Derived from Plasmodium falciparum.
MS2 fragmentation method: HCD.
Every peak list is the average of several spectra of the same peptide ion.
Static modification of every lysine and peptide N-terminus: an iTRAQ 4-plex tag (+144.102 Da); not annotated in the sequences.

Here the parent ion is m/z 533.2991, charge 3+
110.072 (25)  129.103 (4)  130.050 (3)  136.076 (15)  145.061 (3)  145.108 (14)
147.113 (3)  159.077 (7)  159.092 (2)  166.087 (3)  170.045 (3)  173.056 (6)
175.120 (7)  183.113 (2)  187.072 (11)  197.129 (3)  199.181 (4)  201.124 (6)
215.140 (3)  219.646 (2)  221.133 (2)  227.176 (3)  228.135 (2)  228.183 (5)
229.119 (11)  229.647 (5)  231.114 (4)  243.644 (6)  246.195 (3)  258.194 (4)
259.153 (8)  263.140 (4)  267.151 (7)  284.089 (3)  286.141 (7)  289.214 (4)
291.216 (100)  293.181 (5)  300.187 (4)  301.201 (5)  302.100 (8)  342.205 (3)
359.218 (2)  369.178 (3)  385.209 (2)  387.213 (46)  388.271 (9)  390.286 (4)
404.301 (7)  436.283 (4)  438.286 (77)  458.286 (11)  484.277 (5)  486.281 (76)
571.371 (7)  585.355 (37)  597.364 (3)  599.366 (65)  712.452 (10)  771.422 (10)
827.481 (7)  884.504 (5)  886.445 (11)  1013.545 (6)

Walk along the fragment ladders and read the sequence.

In neutral form, the 3+ precursor at m/z 533.2991 has a mass of 1596.875 Da.

y ions, from the C-terminus, starting at water plus a proton (19.018):
y1 291.216: +272.198 = K(+144.10)
y2 438.286: +147.070 = F
y3 585.355: +147.069 = F
y? 771.422: +186.067 = a gap that could be W, or A + D, or E + G
y? 886.445: +115.023 = D
Mass difference, last y ion to MH+: 711.44 = a gap of unknown composition

b series, read from the N-terminus, beginning at a proton (1.007):
b1 259.153: +258.146 = N with the terminal +144.10
b2 387.213: +128.060 = Q
b3 486.281: +99.068 = V
b4 599.366: +113.085 = L/I
b5 712.452: +113.086 = L/I
b6 827.481: +115.029 = D
b7 884.504: +57.023 = G
b8 1013.545: +129.041 = E
Gap between the last b ion and the whole peptide (MH+, less water): 566.33 = a gap of unknown composition

The peptide assignment is NQVLIDGEFFK, for which the calculated mass is 1596.876 Da. The mass differences alone cannot distinguish L from I.

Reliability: secure
Annotated peaks:
145.061: internal DG-CO
145.108: cleaved tag
159.077: internal GE-CO
173.056: internal DG
187.072: internal GE
199.181: internal LI-CO
201.124: internal ID-CO
219.646: y2++
227.176: internal LI
228.135: internal QV
229.119: internal ID
259.153: b1
284.089: internal DGE-H2O
286.141: internal IDG
291.216: y1
293.181: y3++
302.100: internal DGE
342.205: internal LID
359.218: a2
387.213: b2
438.286: y2
458.286: a3
486.281: b3
571.371: a4
585.355: y3
599.366: b4
712.452: b5
771.422: y5
827.481: b6
884.504: b7
886.445: y6
1013.545: b8